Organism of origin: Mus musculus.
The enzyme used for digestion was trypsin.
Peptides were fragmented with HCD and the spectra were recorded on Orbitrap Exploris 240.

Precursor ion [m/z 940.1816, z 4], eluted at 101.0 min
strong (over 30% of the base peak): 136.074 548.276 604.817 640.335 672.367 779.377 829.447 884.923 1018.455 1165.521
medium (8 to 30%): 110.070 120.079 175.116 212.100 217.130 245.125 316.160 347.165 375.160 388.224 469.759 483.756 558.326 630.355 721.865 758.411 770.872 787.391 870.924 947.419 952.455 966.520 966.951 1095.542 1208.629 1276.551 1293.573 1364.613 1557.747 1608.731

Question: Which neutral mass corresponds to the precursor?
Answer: The neutral mass is 3756.697 Da, from (m/z − 1.00728) × 4.

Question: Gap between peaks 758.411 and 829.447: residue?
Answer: The residue mass of alanine (A) is 71.037, which matches the gap of 71.036.

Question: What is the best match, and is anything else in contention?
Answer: {"[TMT6plex]-SIAEQAHELAYDPNYMSPFAQFAC[Carbamidomethyl]DNGLNVR": 0.99}

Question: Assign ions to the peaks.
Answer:
y1 +R: 175.12
y3 +NV: 388.22
y5 +GL: 558.33
y6 +N: 672.37
y7 +D: 787.39
y8 +C[Carbamidomethyl]: 947.42
y9 +A: 1018.46
y10 +F: 1165.52
y11 +Q: 1293.57
y12 +A: 1364.61
y14 +PF: 1608.73
b4: 630.36
b5 +Q: 758.41
b6 +A: 829.45
b7^2 +H: 483.76
b8 +E: 1095.54
b8^2: 548.28
b9 +L: 1208.63
b9^2: 604.82
b10^2 +A: 640.34
b11^2 +Y: 721.87
b12 +D: 1557.75
b12^2: 779.38
b14^2 +PN: 884.92
y11-NH3: 1276.55
int PN: 212.10
int PF-CO: 217.13
int PF: 245.13
int PFA: 316.16
int FAQ: 347.17
int PNY: 375.16
immonium H: 110.07
immonium F: 120.08
immonium Y: 136.07

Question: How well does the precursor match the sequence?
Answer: Calculated m/z: 940.1949; error: -14.1 ppm.